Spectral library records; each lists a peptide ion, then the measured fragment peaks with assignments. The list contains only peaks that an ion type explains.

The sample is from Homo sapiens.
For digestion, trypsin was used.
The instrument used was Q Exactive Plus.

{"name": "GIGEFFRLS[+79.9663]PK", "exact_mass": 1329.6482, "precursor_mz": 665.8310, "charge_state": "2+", "peak_list": [[120.081, 170, "imm(F)"], [129.102, 186, "y1-H2O"], [143.118, 862, "a2"], [147.112, 45, "y1"], [159.077, 46, "internal GE-CO"], [171.113, 228, "b2"], [187.071, 110, "internal GE"], [228.133, 173, "b3"], [244.164, 266, "y2"], [313.187, 62, "y3-H3PO4"], [329.182, 43, "a4"], [357.178, 34, "b4"], [426.269, 61, "y4-H3PO4"], [531.790, 314, "y9-H3PO4 2+"], [616.840, 999, "precursor-H3PO4 2+"], [729.438, 192, "y6-H3PO4"], [876.507, 450, "y7-H3PO4"], [989.520, 396, "b9-H3PO4"], [1062.568, 852, "y9-H3PO4"]]}
Match probability: 0.99

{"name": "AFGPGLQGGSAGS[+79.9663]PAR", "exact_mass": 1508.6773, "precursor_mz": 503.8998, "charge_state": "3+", "peak_list": [[120.081, 818, "imm(F)"], [129.065, 28, "internal AG"], [131.081, 32, "internal SA-CO"], [155.081, 255, "internal GP"], [159.076, 39, "internal SA"], [172.107, 120, "y3 2+"], [175.119, 248, "y1"], [191.118, 715, "a2"], [212.103, 187, "internal GPG"], [219.112, 176, "b2"], [235.129, 184, "y5-H3PO4 2+"], [319.637, 39, "y6 2+"], [325.186, 34, "internal GPGL"], [343.207, 624, "y3"], [396.225, 60, "internal PGLQ"], [412.232, 126, "y4-H3PO4"], [430.207, 165, "b5"], [469.250, 999, "y5-H3PO4"], [525.281, 72, "b6-H2O"], [540.290, 328, "y6-H3PO4"], [543.291, 124, "b6"], [567.228, 174, "y5"], [627.318, 194, "y7-H3PO4"], [684.343, 235, "y8-H3PO4"], [741.361, 629, "y9-H3PO4"], [839.335, 142, "y9"]]}
Match probability: 0.99

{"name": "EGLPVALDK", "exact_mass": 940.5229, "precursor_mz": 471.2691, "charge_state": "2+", "peak_list": [[129.102, 608, "y1-H2O"], [147.112, 370, "y1"], [169.062, 359, "b2-H2O"], [187.071, 400, "b2"], [262.139, 257, "y2"], [268.165, 461, "internal GLP"], [321.694, 781, "y6 2+"], [375.223, 153, "y3"], [381.248, 150, "internal LPVA"], [446.260, 826, "y4"], [496.276, 103, "b5"], [545.331, 492, "y5"], [642.377, 999, "y6"]]}
Match probability: 0.99

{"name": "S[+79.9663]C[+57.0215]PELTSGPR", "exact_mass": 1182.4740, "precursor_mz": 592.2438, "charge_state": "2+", "peak_list": [[133.042, 16, "imm(C(cam))"], [175.118, 53, "y1"], [199.107, 62, "internal PE-CO"], [227.102, 97, "internal PE"], [230.059, 118, "b2-H3PO4"], [272.170, 14, "y2"], [327.111, 45, "b3-H3PO4"], [328.036, 19, "b2"], [329.190, 72, "y3"], [416.225, 114, "y4"], [419.722, 38, "y8-H2O 2+"], [428.729, 405, "y8 2+"], [517.273, 295, "y5"], [543.254, 311, "precursor-H3PO4 2+"], [630.356, 355, "y6"], [759.396, 524, "y7"], [856.449, 999, "y8"]]}
Match probability: 0.99